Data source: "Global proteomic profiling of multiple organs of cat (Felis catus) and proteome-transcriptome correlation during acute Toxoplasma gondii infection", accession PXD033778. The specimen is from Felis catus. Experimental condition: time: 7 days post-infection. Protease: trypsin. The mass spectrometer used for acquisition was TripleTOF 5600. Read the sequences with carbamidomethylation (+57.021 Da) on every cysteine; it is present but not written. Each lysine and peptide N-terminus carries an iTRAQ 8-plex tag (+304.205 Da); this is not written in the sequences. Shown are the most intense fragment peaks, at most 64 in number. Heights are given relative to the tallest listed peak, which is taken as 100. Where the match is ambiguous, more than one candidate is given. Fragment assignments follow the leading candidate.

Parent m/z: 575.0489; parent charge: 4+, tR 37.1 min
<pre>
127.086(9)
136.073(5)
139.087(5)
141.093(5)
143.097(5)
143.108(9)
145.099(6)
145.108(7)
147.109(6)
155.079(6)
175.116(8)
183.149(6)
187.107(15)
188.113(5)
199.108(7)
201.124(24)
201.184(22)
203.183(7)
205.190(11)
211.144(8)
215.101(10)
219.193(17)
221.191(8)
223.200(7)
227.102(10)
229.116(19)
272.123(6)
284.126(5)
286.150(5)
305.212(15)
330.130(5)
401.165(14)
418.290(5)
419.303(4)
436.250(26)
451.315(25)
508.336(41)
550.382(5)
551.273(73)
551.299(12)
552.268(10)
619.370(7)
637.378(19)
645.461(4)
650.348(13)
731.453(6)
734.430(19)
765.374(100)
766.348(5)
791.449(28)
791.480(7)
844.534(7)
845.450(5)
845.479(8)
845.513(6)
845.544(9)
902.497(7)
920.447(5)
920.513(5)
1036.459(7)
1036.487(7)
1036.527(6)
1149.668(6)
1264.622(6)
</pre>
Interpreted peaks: 451.315 (y1); 508.336 (y2); 637.378 (y3); 734.430 (y4); 791.449 (y5); 436.250 (b1); 551.273 (b2); 650.348 (b3); 765.374 (b4); 1036.487 (b7); 619.370 (y3-H2O); 902.497 (y6-H2O); 127.086 (int(GP-CO)); 155.079 (int(GP)); 187.107 (int(DV-CO)); 199.108 (int(PE-CO)); 201.124 (int(DI-CO)); 215.101 (int(DV)); 227.102 (int(PE)); 229.116 (int(DI)); 272.123 (int(DVG)); 330.130 (int(DVD)); 401.165 (int(GDID)); 305.212 (tag ion)
Peptide: MDVDVGDIDIEGPEGK - confident, 99%
Explained intensity: 64%; Protein: AHNAK nucleoprotein (AHNAK, A0ABI8ARF9); Taxon: Felis catus; Neutral mass: 2296.166 Da; Residues whose order the peaks leave open: V5-D7, I8-E11